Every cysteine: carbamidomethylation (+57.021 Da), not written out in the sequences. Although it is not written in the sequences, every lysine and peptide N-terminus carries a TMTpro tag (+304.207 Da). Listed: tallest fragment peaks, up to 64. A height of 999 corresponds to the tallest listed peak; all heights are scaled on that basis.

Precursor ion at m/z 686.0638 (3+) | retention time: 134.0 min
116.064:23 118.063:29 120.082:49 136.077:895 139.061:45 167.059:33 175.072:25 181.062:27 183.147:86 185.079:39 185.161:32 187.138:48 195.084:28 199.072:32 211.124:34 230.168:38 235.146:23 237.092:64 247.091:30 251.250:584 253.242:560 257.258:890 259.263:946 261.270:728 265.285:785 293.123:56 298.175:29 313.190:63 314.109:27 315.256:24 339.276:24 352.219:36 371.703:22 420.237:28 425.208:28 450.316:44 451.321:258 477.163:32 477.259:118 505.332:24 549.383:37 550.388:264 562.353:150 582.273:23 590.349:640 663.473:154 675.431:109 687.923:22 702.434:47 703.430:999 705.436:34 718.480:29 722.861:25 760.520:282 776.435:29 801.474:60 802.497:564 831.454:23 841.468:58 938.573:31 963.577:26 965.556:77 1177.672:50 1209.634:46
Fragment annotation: 451.321: y1 | 550.388: y2 | 663.473: y3 | 760.520: y4 | 420.237: b1 | 477.259: b2 | 590.349: b3 | 703.430: b4 | 802.497: b5 | 965.556: b6 | 1209.634: b8 | 562.353: a3 | 675.431: a4 | 298.175: int SPL | 136.077: Y immonium
Rank 1: DGLIVYEDSPLVK [99%]
Modified residues: only the fixed ones
Elemental formula: C82[13C]14H156N16[15N]4O28
Calculated monoisotopic mass: 2055.1749 Da
Bond coverage: 11 of 12
Observed mass: 2055.170 Da
Residues the ladder does not order: E7-D8

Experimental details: organism=Cricetulus griseus. Sample details: run type: fraction series; strain: CHO-K1 GS; material: cells; extract: tryptic peptides, high pH reversed-phase fraction; fraction: fraction 2. Digest: trypsin. Instrument = timsTOF Pro.